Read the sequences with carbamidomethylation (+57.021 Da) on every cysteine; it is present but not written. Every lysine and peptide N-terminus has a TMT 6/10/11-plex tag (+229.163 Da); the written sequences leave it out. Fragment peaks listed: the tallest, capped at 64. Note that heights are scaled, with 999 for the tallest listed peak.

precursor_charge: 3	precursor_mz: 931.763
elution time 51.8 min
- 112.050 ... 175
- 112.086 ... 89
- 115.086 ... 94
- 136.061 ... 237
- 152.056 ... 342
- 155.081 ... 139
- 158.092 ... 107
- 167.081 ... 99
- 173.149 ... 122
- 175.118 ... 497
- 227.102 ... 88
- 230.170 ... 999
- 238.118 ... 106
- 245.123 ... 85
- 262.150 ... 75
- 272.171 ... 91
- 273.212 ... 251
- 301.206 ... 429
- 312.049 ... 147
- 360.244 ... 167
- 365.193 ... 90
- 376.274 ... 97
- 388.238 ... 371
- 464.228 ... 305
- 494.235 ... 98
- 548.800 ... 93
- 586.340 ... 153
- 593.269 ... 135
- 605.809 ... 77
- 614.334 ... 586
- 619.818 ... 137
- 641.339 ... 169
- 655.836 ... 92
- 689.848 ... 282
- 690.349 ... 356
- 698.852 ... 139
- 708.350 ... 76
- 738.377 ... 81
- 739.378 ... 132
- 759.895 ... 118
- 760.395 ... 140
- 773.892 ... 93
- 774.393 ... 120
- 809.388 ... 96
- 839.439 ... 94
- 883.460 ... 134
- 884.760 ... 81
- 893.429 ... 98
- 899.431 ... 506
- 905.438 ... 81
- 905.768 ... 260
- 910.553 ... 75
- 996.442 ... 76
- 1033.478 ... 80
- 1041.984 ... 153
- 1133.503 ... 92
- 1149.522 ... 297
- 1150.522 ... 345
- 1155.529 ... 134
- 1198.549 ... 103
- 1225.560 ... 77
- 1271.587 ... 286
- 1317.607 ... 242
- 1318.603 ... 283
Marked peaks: y1 at 175.118, y2 at 262.150, y4 at 464.228, y5 at 593.269, y11 at 1149.522, y13 at 1317.607, b1 at 301.206, b2 at 388.238, b4 at 614.334, b6 at 839.439, b9^2 at 619.818, y1-17 at 158.092, y2-17 at 245.123, b11-98^2 at 689.848, b12-98^2 at 738.377, b13-98^2 at 773.892, a1 at 273.212, a2 at 360.244, a4 at 586.340, imm. R-17 at 112.086, cleaved tag at 230.170, b11-98^2+i at 690.349, b13-98^2+i at 774.393, y11+i at 1150.522, y13+i at 1318.603
Best match: ASPEPQRENAS(+79.97)PAPGTTAEEAMSR
ID confidence: secure, 99%
Mods: phosphorylation on S11; Formula: C108[13C]4H183N33[15N]O45PS; Calculated monoisotopic mass: 2792.2639 Da; Explained intensity: 55%; Bonds covered: 11 of 23; Taxon: Homo sapiens; Order taken from the database: P3-E4, P5-Q6, R7-N9, A10-S11, P12-A13, P14-E19, A21-M22

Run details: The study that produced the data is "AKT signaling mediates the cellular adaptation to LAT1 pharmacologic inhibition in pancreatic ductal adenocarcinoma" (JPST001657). The sample under study is from Homo sapiens. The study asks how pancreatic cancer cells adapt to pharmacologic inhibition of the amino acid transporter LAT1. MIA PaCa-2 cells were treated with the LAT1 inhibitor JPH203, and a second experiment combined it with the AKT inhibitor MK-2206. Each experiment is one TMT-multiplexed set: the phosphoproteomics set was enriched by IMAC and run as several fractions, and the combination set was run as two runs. Cleaved with trypsin. Measurements were performed with Q Exactive as the instrument.